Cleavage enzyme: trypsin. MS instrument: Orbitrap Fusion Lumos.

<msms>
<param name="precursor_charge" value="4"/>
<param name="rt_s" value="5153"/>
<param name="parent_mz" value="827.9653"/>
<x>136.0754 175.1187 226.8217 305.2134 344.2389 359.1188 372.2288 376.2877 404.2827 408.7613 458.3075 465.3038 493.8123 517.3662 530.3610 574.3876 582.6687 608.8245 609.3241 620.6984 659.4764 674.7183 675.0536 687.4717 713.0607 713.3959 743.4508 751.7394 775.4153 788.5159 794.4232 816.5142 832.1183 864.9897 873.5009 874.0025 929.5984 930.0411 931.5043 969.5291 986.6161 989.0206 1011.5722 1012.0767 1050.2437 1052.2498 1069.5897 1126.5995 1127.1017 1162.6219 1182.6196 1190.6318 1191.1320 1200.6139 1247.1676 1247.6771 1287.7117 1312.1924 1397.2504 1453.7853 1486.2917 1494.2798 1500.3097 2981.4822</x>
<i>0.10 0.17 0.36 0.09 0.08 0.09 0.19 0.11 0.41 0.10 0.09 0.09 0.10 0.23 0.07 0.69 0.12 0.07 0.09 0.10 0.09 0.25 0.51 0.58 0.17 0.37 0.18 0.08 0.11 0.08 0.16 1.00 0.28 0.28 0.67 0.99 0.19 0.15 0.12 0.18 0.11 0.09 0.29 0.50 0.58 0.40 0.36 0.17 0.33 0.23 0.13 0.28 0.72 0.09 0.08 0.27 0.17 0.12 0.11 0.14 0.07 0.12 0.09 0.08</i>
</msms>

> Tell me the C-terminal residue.
Arginine, R.

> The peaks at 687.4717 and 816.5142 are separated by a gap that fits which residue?
For a gap of 129.0425, the match is glutamate (E), with residue mass 129.0426.

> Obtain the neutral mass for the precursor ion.
Mass (neutral) 3307.832 Da, computed as (m/z − 1.00728) × 4.

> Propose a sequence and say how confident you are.
(tmtpro)-VLGLELGADDYLPK(tmtpro)PFNDRELVAR (confidence 99%)

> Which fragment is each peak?
mz,ion
175.1187,y1
458.3075,y4
743.4508,y6
372.2288,y6^2
608.8245,y10^2
873.5009,y12^2
582.6687,y12^3
930.0411,y13^2
1011.5722,y14^2
674.7183,y14^3
713.0607,y15^3
1126.5995,y16^2
1190.6318,y18^2
1247.1676,y19^2
931.5043,y22^3
404.2827,b1
517.3662,b2
574.3876,b3
687.4717,b4
816.5142,b5
929.5984,b6
986.6161,b7
1287.7117,b10
864.9897,y12-NH3^2
376.2877,a1
659.4764,a4
788.5159,a5
359.1188,internal GADD
530.3610,internal PK(tmtpro)
136.0754,immonium Y
305.2134,cleaved tag
609.3241,y10^2+i
675.0536,y14^3+i
713.3959,y15^3+i
874.0025,y12^2+i
1012.0767,y14^2+i
1127.1017,y16^2+i
1191.1320,y18^2+i

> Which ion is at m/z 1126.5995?
Identity of m/z 1126.5995: y16^2 - the last 16 residues (DDYLPKPFNDRELVAR), charge 2+.

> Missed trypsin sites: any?
1 (after R19).

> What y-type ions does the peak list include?
y1, y4, y6, y10, y12, y13, y14, y15, y16, y18, y19 and y22.